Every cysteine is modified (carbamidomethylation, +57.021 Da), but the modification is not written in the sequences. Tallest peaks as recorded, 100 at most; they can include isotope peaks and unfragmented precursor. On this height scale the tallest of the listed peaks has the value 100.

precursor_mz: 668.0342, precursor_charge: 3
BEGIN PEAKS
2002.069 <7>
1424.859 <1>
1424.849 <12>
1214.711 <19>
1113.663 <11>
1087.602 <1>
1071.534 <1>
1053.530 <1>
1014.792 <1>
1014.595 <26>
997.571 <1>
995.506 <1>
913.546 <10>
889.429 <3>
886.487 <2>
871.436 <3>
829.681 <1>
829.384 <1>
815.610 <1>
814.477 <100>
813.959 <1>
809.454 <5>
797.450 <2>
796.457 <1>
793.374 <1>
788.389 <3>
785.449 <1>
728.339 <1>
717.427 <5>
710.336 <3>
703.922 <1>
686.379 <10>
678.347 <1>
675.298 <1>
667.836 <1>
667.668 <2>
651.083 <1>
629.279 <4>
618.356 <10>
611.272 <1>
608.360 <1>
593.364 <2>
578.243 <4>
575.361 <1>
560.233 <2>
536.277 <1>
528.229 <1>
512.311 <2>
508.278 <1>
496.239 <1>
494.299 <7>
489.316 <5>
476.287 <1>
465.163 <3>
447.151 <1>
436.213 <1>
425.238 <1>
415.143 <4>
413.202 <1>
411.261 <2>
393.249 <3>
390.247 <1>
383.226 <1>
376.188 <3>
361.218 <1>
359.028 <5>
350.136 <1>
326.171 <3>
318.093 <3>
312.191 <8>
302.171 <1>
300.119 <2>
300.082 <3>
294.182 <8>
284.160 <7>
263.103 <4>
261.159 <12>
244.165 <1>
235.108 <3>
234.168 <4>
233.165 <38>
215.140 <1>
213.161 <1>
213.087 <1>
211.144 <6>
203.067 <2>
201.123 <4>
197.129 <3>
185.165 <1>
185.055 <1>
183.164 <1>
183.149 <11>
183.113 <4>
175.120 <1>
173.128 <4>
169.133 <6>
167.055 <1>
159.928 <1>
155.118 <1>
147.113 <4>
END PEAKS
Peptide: LFDSDPITVTVPVEVSRK, 99%
Theoretical neutral mass: 2001.0783 Da
Precursor error: +1.3 ppm
Explained intensity: 82%
Backbone bonds with an ion: 14 of 17
From protein: Clusterin (CLU, P10909)
Location: 409-426
Protein's organism: Homo sapiens
Measured neutral mass: 2001.081 Da
Fragment matches: y1 (147.113); y3 (390.247); y4 (489.316); y5 (618.356); y6 (717.427); y7 (814.477); y8 (913.546); y9 (1014.595); y10 (1113.663); y11 (1214.711); y13 (1424.849); y15 2+ (813.959); b2 (261.159); b3 (376.188); b5 (578.243); b6 (675.298); b7 (788.389); b8 (889.429); y7-NH3 (797.450); y9-NH3 (997.571); y13-H2O 2+ (703.922); b5-H2O (560.233); b10-H2O (1071.534); a2 (233.165); internal VP-CO (169.133); internal TV-CO (173.128); internal TV-H2O (183.113); internal PI-CO (183.149); internal DS-H2O (185.055); internal VP (197.129); internal TV (201.123); internal DS (203.067); internal PI (211.144); internal DP (213.087); internal IT (215.140); internal FD-CO (235.108); internal FD (263.103); internal TVT-H2O (284.160); internal PIT-H2O (294.182); internal DSD-H2O (300.082); internal SDP (300.119); internal TVT (302.171); internal PIT (312.191); internal DSD (318.093); internal DPI (326.171); internal FDS (350.136); internal PITV (411.261); internal SDPI (413.202); internal DSDP (415.143); internal VPVE (425.238); internal FDSD (465.163); internal PITVT (512.311); a2 13C (234.168)

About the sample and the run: Taxonomy: Homo sapiens. Sample details: material: cerebrospinal fluid. Proteins were cut into peptides with trypsin. The spectra were recorded on Q Exactive. The peak lists were processed by MaxQuant, which moves fragments of known charge to their 1+ m/z.